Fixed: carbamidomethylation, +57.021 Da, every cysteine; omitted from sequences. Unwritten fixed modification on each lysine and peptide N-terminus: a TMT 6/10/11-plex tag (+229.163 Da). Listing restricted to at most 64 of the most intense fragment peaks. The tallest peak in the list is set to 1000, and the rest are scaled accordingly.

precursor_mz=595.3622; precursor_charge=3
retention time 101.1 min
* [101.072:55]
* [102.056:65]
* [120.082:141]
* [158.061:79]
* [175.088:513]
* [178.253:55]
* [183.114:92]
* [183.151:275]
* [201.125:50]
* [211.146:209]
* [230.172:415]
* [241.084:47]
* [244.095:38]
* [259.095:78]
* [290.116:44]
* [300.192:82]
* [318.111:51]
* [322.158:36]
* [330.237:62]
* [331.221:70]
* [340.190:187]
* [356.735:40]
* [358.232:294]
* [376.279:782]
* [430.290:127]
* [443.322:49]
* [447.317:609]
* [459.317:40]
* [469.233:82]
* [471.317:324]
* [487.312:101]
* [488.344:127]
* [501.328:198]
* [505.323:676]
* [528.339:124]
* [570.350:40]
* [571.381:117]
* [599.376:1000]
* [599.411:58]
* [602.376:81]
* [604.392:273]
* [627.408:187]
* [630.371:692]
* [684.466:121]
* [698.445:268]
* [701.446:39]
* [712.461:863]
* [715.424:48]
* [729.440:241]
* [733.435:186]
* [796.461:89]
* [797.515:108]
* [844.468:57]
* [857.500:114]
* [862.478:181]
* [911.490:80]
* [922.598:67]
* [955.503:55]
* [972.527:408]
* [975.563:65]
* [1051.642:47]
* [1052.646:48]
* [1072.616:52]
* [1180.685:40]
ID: QLQLPLEEVEK (99%)
Mods: only the fixed ones | Elemental formula: C75[13C]8H140N16[15N]2O24 | Monoisotopic mass: 1783.0497 Da | Intensity explained: 58% | Bond coverage: 10 of 10 | Protein match: RNA polymerase, sigma 54 subunit, RpoN (Dhaf_4719, B8FXW3) | Residues: 163-173 | Protein's organism: Desulfitobacterium hafniense
Explained peaks:
101.072	Q immonium
102.056	E immonium
183.151	int. LP-28
211.146	int. LP
230.172	intact tag
241.084	int. EE-18
259.095	int. EE
330.237	a1
340.190	int. PLE
358.232	b1
376.279	y1
443.322	a2
469.233	int. PLEE
471.317	b2
487.312	y2-18
505.323	y2
571.381	a3
599.376	b3
604.392	y3
684.466	a4
712.461	b4
715.424	y4-18
733.435	y4
844.468	y5-18
862.478	y5
922.598	b6
975.563	y6
1051.642	b7
1052.646	b7 iso1
1072.616	y7
1180.685	b8

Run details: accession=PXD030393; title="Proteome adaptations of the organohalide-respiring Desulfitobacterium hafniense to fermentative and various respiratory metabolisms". Sample origin: Desulfitobacterium hafniense DCB-2. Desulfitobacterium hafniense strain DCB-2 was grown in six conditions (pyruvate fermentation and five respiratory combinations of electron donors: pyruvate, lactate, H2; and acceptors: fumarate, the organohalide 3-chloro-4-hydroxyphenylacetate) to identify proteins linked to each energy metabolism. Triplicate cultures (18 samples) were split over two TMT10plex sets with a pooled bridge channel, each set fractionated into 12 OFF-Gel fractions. Sample details: strain: DCB-2; material: cells; extract: OFF-Gel peptide fraction; fraction: 02. Cleavage enzyme: trypsin. The measurements used Orbitrap Fusion Lumos as the mass spectrometer and HCD for fragmentation.